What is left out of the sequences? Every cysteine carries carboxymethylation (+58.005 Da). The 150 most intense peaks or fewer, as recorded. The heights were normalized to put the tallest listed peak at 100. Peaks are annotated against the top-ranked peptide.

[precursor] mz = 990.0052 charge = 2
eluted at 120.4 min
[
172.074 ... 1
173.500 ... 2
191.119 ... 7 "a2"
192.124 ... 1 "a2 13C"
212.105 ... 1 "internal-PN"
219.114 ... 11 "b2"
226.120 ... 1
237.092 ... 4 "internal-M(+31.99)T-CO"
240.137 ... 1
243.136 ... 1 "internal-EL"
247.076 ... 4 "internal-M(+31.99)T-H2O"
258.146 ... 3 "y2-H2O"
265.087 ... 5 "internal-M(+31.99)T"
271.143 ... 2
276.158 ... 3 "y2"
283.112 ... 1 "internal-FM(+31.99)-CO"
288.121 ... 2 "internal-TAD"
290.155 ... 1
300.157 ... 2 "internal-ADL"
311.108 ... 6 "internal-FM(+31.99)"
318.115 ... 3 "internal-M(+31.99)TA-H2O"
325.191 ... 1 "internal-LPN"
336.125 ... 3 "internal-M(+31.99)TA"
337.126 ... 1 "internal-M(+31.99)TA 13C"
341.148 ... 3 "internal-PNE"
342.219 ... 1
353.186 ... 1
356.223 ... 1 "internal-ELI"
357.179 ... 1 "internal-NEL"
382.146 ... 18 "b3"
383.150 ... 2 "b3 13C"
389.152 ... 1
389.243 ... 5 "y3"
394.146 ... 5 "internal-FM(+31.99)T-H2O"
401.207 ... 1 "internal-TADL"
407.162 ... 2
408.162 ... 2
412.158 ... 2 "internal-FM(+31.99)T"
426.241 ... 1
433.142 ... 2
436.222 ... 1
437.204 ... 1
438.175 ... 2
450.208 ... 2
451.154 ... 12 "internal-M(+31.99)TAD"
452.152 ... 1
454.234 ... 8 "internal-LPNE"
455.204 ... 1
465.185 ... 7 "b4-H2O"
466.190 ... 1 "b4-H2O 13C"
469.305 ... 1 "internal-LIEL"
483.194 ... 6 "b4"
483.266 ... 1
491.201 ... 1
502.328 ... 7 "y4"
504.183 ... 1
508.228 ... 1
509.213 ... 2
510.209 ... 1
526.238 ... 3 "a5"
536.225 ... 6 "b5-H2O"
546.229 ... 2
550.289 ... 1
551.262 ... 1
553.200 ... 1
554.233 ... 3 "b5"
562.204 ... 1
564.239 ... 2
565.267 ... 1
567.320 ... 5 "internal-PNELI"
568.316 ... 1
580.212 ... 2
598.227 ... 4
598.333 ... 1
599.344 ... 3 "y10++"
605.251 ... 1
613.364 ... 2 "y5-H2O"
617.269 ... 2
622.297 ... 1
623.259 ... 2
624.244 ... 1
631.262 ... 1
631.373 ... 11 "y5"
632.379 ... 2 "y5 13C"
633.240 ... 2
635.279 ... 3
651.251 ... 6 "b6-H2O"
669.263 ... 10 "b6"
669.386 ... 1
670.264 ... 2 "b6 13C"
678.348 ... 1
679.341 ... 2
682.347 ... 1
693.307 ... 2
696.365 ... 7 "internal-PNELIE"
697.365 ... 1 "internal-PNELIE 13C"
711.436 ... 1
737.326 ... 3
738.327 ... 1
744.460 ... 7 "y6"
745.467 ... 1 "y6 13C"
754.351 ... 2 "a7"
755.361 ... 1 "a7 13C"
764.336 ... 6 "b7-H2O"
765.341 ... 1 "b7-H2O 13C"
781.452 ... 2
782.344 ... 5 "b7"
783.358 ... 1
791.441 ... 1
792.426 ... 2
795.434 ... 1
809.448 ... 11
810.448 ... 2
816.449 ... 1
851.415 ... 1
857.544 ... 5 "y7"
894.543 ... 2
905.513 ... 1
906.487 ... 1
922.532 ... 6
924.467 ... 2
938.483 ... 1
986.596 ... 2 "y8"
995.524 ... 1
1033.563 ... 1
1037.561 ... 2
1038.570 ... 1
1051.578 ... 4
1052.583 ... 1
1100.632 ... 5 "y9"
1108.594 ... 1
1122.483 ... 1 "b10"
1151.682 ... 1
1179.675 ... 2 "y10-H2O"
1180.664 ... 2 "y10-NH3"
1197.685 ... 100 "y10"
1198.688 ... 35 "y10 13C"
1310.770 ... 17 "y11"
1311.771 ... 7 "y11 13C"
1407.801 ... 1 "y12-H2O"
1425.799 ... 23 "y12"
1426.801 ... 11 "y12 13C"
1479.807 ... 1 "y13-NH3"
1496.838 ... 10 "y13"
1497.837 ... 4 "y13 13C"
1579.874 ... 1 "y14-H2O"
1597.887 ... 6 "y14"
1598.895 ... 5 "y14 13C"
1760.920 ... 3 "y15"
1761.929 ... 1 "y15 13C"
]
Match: AFM(+31.99)TADLPNELIELLEK - 90%
PTMs: dioxidation on M3
Chemical formula: C88H143N19O30S
Calculated monoisotopic mass: 1977.9969 Da
Precursor mass error: -0.5 ppm
Matched intensity: 79%
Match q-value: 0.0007
Stretches of unproven order: A1-F2, E16-K17

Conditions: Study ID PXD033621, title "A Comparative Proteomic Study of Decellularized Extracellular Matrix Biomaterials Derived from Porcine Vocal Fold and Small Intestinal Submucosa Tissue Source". The sample was prepared from Sus scrofa. Conditions of this sample: material: small intestinal submucosa; treatment: decellularized (commercial). Proteins were cut into peptides with trypsin. Measurements were performed with Orbitrap Fusion as the instrument.